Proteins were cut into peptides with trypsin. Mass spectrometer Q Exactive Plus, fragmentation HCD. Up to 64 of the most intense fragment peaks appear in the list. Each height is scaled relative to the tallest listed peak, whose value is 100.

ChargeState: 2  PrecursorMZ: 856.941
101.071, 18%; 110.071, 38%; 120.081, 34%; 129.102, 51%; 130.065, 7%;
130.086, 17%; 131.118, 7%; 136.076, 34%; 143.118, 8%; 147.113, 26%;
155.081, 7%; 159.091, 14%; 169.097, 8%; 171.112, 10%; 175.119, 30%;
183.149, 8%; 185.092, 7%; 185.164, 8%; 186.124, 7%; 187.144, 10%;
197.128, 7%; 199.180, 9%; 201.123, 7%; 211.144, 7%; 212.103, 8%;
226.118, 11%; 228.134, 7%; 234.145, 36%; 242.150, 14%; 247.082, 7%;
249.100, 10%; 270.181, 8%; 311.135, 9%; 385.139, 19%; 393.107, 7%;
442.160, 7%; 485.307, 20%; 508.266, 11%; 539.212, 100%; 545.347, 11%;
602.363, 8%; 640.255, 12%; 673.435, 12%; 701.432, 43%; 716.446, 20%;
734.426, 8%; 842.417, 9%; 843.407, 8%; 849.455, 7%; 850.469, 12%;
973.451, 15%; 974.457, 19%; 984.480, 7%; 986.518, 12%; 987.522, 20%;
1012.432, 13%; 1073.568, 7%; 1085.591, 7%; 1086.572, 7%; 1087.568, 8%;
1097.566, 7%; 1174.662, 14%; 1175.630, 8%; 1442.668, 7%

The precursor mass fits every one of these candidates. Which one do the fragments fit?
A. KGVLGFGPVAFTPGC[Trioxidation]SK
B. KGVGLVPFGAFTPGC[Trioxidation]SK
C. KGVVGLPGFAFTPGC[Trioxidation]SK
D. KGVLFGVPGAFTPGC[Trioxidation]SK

D - KGVLFGVPGAFTPGC[Trioxidation]SK.

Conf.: 0.90
Interpreted peaks:
539.21,y_5
129.10,y_1-H2O
701.43,b_7
234.15,y_2
120.08,imm. F
147.11,y_1
385.14,y_3
130.09,y_1-NH3
1174.66,b_12
1012.43,y_10
673.44,a_7
640.26,y_6
226.12,int. PGA
545.35,b_5
169.10,b_2-NH3
602.36,b_6
270.18,int. GVL
186.12,b_2
442.16,y_4
393.11,int. PGC[Trioxidation]S